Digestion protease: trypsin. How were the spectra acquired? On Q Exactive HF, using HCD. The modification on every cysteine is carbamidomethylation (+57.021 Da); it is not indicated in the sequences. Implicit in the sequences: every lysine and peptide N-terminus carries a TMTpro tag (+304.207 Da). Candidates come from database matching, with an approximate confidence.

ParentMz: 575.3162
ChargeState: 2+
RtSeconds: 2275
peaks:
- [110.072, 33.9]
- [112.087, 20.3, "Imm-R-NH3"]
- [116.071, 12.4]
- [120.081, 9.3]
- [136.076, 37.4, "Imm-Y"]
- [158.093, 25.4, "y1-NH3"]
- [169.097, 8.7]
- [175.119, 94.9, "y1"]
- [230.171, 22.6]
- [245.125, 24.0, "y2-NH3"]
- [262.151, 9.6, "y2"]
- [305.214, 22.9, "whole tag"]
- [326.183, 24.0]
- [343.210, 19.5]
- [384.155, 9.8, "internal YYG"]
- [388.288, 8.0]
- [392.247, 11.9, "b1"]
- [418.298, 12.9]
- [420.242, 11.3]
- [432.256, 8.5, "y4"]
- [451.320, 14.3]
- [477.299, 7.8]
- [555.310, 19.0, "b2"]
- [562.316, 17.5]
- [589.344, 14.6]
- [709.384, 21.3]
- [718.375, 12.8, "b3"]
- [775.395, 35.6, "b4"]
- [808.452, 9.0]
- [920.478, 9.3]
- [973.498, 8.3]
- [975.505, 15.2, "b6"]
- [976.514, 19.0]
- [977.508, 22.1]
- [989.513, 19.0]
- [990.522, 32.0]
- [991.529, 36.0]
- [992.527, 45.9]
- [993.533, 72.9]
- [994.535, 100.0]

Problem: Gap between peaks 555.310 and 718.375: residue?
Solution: gap=163.065; residue=tyrosine (Y); residue mass=163.063

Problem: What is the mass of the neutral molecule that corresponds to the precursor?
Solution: 1148.618 Da [(m/z − 1.00728) × 2].

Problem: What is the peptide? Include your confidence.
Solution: SYYGISR, 99%